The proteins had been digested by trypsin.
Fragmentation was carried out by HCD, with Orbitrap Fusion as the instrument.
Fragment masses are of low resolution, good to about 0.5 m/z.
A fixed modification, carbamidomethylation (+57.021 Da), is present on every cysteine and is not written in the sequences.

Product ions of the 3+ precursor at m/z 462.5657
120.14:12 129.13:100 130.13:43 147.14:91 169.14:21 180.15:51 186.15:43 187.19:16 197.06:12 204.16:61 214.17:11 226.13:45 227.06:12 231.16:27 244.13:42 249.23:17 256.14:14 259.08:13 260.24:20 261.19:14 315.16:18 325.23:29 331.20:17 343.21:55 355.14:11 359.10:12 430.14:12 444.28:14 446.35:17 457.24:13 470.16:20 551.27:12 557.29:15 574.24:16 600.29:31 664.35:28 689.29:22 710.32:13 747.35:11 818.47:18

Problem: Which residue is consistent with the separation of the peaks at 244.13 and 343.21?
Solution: With a residue mass of 99.07, valine (V) matches the gap of 99.08.

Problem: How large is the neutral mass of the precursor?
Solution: By the relation M = (m/z − 1.00728) × 3, M is 1384.675 Da.

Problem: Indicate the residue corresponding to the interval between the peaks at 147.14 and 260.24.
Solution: It works out to 113.10, which fits leucine or isoleucine (L/I) (residue mass 113.08).

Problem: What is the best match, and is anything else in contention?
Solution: DKVPQEDQDAIK
Assignment confidence: 99%

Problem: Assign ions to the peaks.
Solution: 129.13 [y1-H2O], 147.14 [y1], 226.13 [b2-H2O], 244.13 [b2], 260.24 [y2], 315.16 [a3], 325.23 [b3-H2O], 331.20 [y3], 343.21 [b3], 446.35 [y4], 551.27 [b5-NH3], 557.29 [y5-NH3], 574.24 [y5], 689.29 [y6], 818.47 [y7]

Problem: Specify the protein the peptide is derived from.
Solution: Uncharacterized protein (AB1Y20_008912, A0AB34K312), residues 588 to 599.